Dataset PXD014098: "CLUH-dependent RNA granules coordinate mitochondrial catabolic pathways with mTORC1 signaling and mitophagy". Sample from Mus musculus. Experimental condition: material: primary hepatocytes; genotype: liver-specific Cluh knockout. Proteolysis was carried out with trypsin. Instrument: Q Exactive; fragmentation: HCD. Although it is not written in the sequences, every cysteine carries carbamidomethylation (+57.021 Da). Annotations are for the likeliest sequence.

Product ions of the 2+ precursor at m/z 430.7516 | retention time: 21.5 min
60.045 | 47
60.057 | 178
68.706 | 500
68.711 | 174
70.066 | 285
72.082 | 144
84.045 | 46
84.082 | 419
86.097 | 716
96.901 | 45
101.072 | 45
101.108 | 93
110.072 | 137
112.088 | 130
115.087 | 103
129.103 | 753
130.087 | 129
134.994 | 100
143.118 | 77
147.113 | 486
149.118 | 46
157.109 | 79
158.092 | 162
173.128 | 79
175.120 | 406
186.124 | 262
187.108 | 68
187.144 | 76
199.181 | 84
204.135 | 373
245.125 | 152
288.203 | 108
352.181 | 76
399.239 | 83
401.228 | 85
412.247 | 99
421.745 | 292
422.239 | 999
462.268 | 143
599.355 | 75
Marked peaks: y1 +R (175.120) | y4 +SIS (462.268) | b3 +RLE (399.239) | b5 +SI (599.355) | y1-18 (157.109) | y1-17 (158.092) | y2-17 (245.125) | prec-18(2+) (421.745) | prec-17(2+) (422.239) | immonium S (60.045) | immonium E-18 (84.045) | immonium L/I (86.097) | immonium R-17 (112.088)
Rank 1: RLESISR - 80%
Neutral mass: 859.489 Da